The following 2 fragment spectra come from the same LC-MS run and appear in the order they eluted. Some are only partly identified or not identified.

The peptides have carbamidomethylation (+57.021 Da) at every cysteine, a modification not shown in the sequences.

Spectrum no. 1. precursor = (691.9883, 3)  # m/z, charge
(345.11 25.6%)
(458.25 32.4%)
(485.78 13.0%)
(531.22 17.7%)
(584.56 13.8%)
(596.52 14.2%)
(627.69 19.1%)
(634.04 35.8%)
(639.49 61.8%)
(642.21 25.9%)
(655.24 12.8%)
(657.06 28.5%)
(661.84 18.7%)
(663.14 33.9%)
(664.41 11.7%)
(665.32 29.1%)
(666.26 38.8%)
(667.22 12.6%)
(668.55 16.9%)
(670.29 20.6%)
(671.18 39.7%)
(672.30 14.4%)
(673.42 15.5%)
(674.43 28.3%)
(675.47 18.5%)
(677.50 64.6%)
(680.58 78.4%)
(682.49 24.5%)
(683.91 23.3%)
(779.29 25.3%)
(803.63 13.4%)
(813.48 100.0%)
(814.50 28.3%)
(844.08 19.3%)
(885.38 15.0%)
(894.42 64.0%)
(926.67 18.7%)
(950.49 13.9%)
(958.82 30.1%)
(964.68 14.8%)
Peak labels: -
Best match: no peptide assigned

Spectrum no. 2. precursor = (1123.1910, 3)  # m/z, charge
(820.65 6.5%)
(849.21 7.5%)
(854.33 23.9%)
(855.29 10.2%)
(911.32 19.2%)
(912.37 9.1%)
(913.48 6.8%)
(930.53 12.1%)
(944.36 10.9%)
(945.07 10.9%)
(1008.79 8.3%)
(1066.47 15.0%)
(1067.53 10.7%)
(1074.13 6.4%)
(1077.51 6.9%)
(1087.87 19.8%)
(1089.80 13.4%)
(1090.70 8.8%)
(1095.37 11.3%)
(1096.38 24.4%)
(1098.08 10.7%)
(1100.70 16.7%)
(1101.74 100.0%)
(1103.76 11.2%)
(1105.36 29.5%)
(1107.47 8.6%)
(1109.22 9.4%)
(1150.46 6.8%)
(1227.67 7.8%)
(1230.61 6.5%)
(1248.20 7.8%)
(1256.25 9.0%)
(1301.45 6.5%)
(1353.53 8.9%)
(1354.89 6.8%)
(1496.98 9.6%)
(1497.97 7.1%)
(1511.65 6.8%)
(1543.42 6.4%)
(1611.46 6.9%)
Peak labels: -
Best match: unassigned

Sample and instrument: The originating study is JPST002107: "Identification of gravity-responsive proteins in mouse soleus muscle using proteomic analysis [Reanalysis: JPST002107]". Taxonomy: Mus musculus. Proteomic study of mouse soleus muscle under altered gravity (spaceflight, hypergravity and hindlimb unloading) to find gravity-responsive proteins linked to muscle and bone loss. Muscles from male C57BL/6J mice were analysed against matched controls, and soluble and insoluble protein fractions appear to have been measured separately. The peptides result from digestion with trypsin. Fragmentation was carried out by CID, with LTQ Orbitrap Elite as the instrument. Fragment tolerance: 0.5 m/z.